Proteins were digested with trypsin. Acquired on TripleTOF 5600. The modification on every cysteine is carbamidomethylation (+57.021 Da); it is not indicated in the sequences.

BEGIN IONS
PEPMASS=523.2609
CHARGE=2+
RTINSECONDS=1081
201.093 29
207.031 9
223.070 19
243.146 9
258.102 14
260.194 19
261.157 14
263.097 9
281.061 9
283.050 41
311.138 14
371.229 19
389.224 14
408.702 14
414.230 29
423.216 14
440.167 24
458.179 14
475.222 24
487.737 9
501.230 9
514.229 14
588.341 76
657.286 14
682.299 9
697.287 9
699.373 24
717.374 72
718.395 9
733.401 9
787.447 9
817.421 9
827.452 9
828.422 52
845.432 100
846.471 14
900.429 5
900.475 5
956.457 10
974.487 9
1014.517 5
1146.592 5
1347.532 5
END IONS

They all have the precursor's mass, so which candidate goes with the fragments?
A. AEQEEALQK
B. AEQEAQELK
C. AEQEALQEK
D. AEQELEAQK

Answer: B

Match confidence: 99%
Labelled peaks:
m/z 260.194: y2
m/z 588.341: y5
m/z 717.374: y6
m/z 845.432: y7
m/z 423.216: y7²⁺
m/z 974.487: y8
m/z 487.737: y8²⁺
m/z 458.179: b4
m/z 657.286: b6
m/z 371.229: y3-H2O
m/z 699.373: y6-H2O
m/z 828.422: y7-NH3
m/z 956.457: y8-H2O
m/z 311.138: b3-H2O
m/z 440.167: b4-H2O